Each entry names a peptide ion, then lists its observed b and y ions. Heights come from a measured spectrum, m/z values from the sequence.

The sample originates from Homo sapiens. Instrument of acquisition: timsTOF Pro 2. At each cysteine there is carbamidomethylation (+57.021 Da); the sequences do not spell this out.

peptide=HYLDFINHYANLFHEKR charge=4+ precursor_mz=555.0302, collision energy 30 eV
285.161 : 1.00 <y4++> / 301.130 : 0.59 <b2> / 358.696 : 0.73 <y5++> / 395.200 : 0.46 <b6++> / 414.214 : 0.61 <b3>
415.238 : 0.12 <y6++> / 432.257 : 0.14 <y3> / 472.259 : 0.52 <y7++> / 507.778 : 0.35 <y8++> / 520.751 : 0.31 <b8++>
529.241 : 0.74 <b4> / 569.315 : 0.86 <y4> / 589.309 : 0.46 <y9++> / 602.283 : 0.46 <b9++> / 637.801 : 0.29 <b10++>
657.839 : 0.31 <y10++> / 676.309 : 0.25 <b5> / 694.823 : 0.26 <b11++> / 716.384 : 0.60 <y5> / 789.393 : 0.35 <b6>
829.468 : 0.12 <y6> / 844.936 : 0.59 <y13++> / 903.436 : 0.15 <b7> / 943.511 : 0.79 <y7> / 1014.548 : 0.50 <y8>
1177.611 : 0.70 <y9> / 1314.670 : 0.55 <y10>

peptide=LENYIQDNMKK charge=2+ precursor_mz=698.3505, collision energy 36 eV
357.177 : 0.62 <b3> / 520.240 : 0.09 <b4> / 520.291 : 0.30 <y4> / 633.324 : 0.24 <b5> / 635.318 : 0.13 <y5>
763.377 : 1.00 <y6> / 876.461 : 0.52 <y7> / 1039.524 : 0.37 <y8> / 1153.567 : 0.25 <y9> / 1282.610 : 0.16 <y10>

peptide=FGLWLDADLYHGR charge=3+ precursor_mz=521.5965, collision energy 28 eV
416.209 : 0.70 <y7++> / 532.263 : 1.00 <y4> / 645.347 : 0.33 <y5> / 831.411 : 0.95 <y7> / 946.438 : 0.45 <y8>